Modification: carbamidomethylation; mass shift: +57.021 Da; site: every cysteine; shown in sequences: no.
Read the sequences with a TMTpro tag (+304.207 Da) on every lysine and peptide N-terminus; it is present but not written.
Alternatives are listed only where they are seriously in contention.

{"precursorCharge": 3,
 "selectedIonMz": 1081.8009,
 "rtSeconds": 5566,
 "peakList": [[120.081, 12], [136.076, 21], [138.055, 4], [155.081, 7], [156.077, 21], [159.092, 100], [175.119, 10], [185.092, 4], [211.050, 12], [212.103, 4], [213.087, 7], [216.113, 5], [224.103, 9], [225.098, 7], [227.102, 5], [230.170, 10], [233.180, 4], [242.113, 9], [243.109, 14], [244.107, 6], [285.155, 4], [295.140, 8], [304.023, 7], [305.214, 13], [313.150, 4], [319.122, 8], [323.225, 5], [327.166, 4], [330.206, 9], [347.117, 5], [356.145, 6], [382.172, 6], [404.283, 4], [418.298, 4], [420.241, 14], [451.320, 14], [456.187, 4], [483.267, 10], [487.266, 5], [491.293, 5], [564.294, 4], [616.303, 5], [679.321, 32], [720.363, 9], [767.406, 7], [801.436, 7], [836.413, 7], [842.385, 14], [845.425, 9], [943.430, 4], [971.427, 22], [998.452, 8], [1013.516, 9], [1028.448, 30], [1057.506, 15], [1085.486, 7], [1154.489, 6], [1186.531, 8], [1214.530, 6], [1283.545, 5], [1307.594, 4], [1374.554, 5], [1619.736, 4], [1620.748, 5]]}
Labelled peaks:
* 175.119 = y_1+ +R
* 420.241 = b_1+ +D
* 564.294 = b_3+ +GS
* 679.321 = b_4+ +D
* 842.385 = b_5+ +Y
* 971.427 = b_6+ +E
* 1028.448 = b_7+ +G
* 1214.530 = b_8+ +W
* 1374.554 = b_9+ +C
* 483.267 = y_4-CH4SO+
* 845.425 = y_7-CH4SO+
* 1057.506 = y_9-CH4SO+
* 1307.594 = y_11-CH4SO+
* 1619.736 = y_15-CH4SO+
* 943.430 = a_6+
* 1186.531 = a_8+
* 155.081 = internal PG
* 185.092 = internal PD-CO
* 212.103 = internal NP
* 213.087 = internal PD
* 216.113 = internal GW-CO
* 224.103 = internal PGS-H2O
* 242.113 = internal PGS
* 244.107 = internal GW
* 295.140 = internal TNP-H2O
* 313.150 = internal TNP
* 319.122 = internal WC-CO
* 347.117 = internal WC
* 120.081 = F immonium
* 136.076 = Y immonium
* 159.092 = W immonium
* 305.214 = cleaved tag
* 1620.748 = y_15-CH4SO+ isotope
Match: DGSDYEGWCWPGSASYPDFTNPQM(ox)R
Chance of being right: 0.90
Alternatives: -
Calculated monoisotopic mass: 3242.3671 Da
Precursor mass error: +4.3 ppm
Intensity explained: 65%
Backbone bonds with an ion: 9 of 24
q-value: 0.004
Observed mass: 3242.381 Da
Order not fixed by the main ion series: G2-S3, W10-M24

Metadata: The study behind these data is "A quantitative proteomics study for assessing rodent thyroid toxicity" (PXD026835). Sample: Rattus norvegicus. Sample conditions: strain: Wistar (RjHan:WI), male; material: liver; fraction: 2. The digest was prepared with trypsin. The instrument was Q Exactive HF, and the fragmentation method was HCD.